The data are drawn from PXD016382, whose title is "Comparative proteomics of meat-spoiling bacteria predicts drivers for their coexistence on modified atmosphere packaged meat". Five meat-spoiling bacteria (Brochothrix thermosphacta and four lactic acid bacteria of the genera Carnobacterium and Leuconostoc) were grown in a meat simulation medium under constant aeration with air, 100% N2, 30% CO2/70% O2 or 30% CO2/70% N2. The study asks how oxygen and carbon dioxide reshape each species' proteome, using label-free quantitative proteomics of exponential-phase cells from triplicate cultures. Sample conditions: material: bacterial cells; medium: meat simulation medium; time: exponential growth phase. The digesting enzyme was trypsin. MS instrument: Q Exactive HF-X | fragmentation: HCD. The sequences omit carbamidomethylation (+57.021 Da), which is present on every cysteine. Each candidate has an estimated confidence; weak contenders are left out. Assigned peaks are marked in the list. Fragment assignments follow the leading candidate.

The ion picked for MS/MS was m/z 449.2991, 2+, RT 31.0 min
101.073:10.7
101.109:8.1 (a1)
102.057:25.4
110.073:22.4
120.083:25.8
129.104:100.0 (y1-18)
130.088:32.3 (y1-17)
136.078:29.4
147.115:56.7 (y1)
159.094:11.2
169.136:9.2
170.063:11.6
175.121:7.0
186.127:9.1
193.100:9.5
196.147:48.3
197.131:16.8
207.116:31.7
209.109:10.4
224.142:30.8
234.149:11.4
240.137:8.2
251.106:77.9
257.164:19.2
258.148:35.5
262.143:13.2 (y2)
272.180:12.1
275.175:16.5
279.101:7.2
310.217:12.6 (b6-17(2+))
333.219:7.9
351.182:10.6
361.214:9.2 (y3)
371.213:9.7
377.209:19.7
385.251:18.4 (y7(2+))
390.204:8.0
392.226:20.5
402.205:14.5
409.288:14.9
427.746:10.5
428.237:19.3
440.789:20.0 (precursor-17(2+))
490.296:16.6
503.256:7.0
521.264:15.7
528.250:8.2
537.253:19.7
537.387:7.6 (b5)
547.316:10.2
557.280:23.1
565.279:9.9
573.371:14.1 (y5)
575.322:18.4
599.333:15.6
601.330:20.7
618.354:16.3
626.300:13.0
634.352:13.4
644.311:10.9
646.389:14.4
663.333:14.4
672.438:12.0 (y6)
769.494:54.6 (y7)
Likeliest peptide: KPVLVVDK, 99%
Mods: none | Molecular formula: C42H76N10O11 | Calculated monoisotopic mass: 896.5695 Da | Precursor mass error: +15.7 ppm | Share of listed intensity explained: 29%